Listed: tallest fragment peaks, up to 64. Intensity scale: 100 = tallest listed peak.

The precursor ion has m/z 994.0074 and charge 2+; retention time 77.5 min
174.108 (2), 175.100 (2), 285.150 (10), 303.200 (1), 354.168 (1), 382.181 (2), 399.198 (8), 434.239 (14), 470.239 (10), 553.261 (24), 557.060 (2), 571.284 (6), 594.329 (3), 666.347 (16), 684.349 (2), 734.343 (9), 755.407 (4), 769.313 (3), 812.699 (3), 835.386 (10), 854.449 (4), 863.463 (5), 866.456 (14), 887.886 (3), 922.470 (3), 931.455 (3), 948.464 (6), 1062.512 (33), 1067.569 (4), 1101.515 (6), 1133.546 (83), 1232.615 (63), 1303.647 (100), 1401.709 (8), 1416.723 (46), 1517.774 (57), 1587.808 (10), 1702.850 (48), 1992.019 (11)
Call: (cam)-VQNATLAVANITNADSATR (confidence 0.55) / something else (confidence 0.45)
Neutral mass: 1986.000 Da
Ions assigned: 285.150 b2+, 399.198 b3+, 434.239 y4+, 470.239 b4+, 553.261 b5-H2O+, 571.284 b5+, 666.347 b6-H2O+, 734.343 y7+, 755.407 b7+, 835.386 y8+, 931.455 y9-NH3+, 948.464 y9+, 1062.512 y10+, 1133.546 y11+, 1232.615 y12+, 1303.647 y13+, 1416.723 y14+, 1517.774 y15+, 1702.850 y17+

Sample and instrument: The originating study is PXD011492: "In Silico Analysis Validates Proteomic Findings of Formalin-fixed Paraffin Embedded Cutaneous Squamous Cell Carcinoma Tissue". Sample organism: Homo sapiens. The study profiles the proteome of cutaneous squamous cell carcinoma against normal skin using formalin-fixed paraffin-embedded, laser-capture microdissected tissue. Tumor and matched normal skin from the same patients were analysed by label-free LC-MS/MS, and the altered proteins were checked against public protein and gene expression databases. Sample conditions: material: skin tissue, formalin-fixed paraffin-embedded, laser-capture microdissected; clinical group: cutaneous squamous cell carcinoma tumor. Protein cleavage by trypsin. The measurements were made on LTQ Orbitrap.